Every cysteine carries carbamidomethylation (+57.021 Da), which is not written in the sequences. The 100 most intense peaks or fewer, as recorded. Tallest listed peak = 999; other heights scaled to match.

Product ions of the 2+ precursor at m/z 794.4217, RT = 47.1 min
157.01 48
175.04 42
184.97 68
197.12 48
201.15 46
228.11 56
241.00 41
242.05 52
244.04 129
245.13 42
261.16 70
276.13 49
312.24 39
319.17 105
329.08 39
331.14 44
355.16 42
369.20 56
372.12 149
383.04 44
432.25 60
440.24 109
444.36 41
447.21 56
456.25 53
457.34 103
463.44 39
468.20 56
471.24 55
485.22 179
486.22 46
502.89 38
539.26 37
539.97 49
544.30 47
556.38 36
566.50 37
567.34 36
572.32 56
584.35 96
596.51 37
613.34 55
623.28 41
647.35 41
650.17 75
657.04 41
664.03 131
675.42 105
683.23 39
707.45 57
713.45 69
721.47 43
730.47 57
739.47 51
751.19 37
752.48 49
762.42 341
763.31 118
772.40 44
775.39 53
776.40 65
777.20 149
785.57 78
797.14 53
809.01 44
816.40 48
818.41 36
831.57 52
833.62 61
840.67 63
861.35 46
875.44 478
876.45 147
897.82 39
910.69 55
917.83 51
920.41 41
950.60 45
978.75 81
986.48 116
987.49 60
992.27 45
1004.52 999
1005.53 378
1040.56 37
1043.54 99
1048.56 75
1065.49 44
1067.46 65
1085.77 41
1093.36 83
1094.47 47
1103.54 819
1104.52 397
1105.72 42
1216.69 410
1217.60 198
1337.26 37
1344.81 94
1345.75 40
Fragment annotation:
| m/z | ion |
|---|---|
| 175.04 | y1 |
| 319.17 | y3 |
| 432.25 | y4 |
| 675.42 | y6 |
| 762.42 | y7 |
| 875.44 | y8 |
| 1004.52 | y9 |
| 1103.54 | y10 |
| 1216.69 | y11 |
| 1344.81 | y12 |
| 244.04 | b3 |
| 372.12 | b4 |
| 485.22 | b5 |
| 584.35 | b6 |
| 713.45 | b7 |
| 544.30 | y5-NH3 |
| 986.48 | y9-H2O |
| 664.03 | y12-H2O++ |
| 355.16 | b4-NH3 |
| 468.20 | b5-NH3 |
| 457.34 | a5 |
| 556.38 | a6 |
| 486.22 | b5 isotope |
| 763.31 | y7 isotope |
| 876.45 | y8 isotope |
| 1005.53 | y9 isotope |
| 1104.52 | y10 isotope |
| 1217.60 | y11 isotope |
| 1345.75 | y12 isotope |
Putative IDs:
* SGVQLVELSNEIGSR, secure, 99%
Elemental formula: C66H114N20O25
Mass error: +1.5 ppm
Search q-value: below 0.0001

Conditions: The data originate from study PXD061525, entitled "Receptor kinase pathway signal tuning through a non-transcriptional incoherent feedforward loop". The sample is from Arabidopsis thaliana. Anti-GFP immunoprecipitation of MAKR5-GFP, SDS-PAGE, in-gel trypsin digestion (5 lane slices for shotgun, or MAKR5 band for phospho analysis); nano-LC C18 on an Orbitrap Fusion, DDA top speed, HCD, ion-trap MS2. Conditions of this sample: treatment: CLE45 peptide; material: roots; dose: 20 nM; time: 3 h treatment; extract: anti-GFP immunoprecipitate, gel lane 15-250 kDa. Protease used: trypsin. Note that the instrument was Orbitrap Fusion. Fragment tolerance: 0.5 m/z.